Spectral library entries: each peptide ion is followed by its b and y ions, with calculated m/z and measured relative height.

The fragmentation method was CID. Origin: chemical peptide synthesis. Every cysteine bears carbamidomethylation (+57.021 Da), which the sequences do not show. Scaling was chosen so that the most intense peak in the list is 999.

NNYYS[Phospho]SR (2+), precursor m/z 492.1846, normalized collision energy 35
175.119, 70 [y(1)]
229.093, 559 [b(2)]
262.151, 130 [y(2)]
378.142, 50 [y(5)²⁺]
392.156, 789 [b(3)]
429.149, 360 [y(3)]
435.163, 999 [y(6)²⁺]
555.220, 90 [b(4)]
592.213, 809 [y(4)]
722.218, 10 [b(5)]
755.276, 879 [y(5)]
869.319, 20 [y(6)]

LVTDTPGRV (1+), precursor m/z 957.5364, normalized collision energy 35
428.262, 80 [y(4)]
529.309, 999 [y(5)]
530.282, 80 [b(5)]
627.335, 20 [b(6)]
644.336, 20 [y(6)]
745.384, 20 [y(7)]
840.457, 280 [b(8)]
844.452, 40 [y(8)]

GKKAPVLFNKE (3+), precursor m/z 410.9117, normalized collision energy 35
148.060, 80 [y(1)]
157.613, 20 [b(3)²⁺]
186.124, 50 [b(2)]
241.658, 40 [b(5)²⁺]
269.137, 170 [y(4)²⁺]
276.155, 120 [y(2)]
291.192, 569 [b(6)²⁺]
314.219, 20 [b(3)]
325.679, 390 [y(5)²⁺]
347.734, 699 [b(7)²⁺]
375.213, 50 [y(6)²⁺]
385.256, 130 [b(4)]
390.198, 290 [y(3)]
421.268, 130 [b(8)²⁺]
423.740, 40 [y(7)²⁺]
459.258, 20 [y(8)²⁺]
478.290, 50 [b(9)²⁺]
482.309, 60 [b(5)]
523.306, 220 [y(9)²⁺]
537.267, 999 [y(4)]
542.337, 230 [b(10)²⁺]
581.377, 240 [b(6)]
650.351, 579 [y(5)]
694.461, 70 [b(7)]
749.419, 20 [y(6)]
841.529, 10 [b(8)]
955.572, 20 [b(9)]

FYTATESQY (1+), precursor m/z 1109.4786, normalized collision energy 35
397.172, 33 [y(3)]
412.187, 33 [b(3)]
483.224, 33 [b(4)]
526.214, 44 [y(4)]
584.271, 88 [b(5)]
627.262, 187 [y(5)]
698.299, 121 [y(6)]
713.314, 450 [b(6)]
799.347, 307 [y(7)]
800.346, 230 [b(7)]
928.405, 999 [b(8)]

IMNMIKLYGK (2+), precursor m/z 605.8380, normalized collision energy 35
204.134, 100 [y(2)]
245.132, 300 [b(2)]
304.692, 10 [y(5)²⁺]
359.175, 120 [b(3)]
361.234, 30 [y(6)²⁺]
366.201, 20 [b(6)²⁺]
367.198, 360 [y(3)]
422.743, 40 [b(7)²⁺]
426.754, 40 [y(7)²⁺]
480.282, 330 [y(4)]
483.776, 639 [y(8)²⁺]
490.215, 110 [b(4)]
504.274, 70 [b(8)²⁺]
532.785, 140 [b(9)²⁺]
549.296, 500 [y(9)²⁺]
721.461, 60 [y(6)]
731.394, 310 [b(6)]
844.478, 320 [b(7)]
852.501, 20 [y(7)]
966.544, 999 [y(8)]
1007.542, 300 [b(8)]
1064.563, 200 [b(9)]
1097.585, 70 [y(9)]